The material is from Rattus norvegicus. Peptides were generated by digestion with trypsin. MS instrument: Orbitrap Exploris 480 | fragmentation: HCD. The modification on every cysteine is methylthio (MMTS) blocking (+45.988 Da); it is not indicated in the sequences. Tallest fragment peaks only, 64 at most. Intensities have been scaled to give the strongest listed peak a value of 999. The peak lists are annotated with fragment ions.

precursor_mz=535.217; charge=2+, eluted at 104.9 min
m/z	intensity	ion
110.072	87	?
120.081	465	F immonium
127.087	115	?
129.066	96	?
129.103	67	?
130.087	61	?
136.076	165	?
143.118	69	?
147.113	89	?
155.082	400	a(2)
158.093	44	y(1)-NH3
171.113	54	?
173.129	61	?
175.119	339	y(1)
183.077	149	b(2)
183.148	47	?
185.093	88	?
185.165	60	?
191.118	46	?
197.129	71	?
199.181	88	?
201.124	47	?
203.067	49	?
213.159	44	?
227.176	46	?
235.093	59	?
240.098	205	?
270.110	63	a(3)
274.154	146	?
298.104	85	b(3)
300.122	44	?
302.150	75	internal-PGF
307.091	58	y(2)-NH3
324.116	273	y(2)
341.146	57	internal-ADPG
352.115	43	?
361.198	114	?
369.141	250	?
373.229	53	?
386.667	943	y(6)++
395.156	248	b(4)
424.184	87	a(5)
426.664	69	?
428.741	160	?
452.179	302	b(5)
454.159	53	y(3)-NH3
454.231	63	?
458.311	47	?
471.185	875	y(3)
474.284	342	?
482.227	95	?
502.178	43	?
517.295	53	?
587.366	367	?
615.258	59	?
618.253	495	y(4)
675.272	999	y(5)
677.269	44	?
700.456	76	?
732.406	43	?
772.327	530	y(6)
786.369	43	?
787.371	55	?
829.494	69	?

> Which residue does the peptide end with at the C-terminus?
Arginine, symbol R.

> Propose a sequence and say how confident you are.
#1 (pyro)-QADPGFFCR (near certain)

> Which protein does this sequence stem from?
Phosphomevalonate kinase (Pmvk, F7FJH6), residues 85 to 93.

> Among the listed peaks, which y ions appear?
y1, y2, y3, y4, y5 and y6.

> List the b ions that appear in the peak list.
b2, b3, b4 and b5.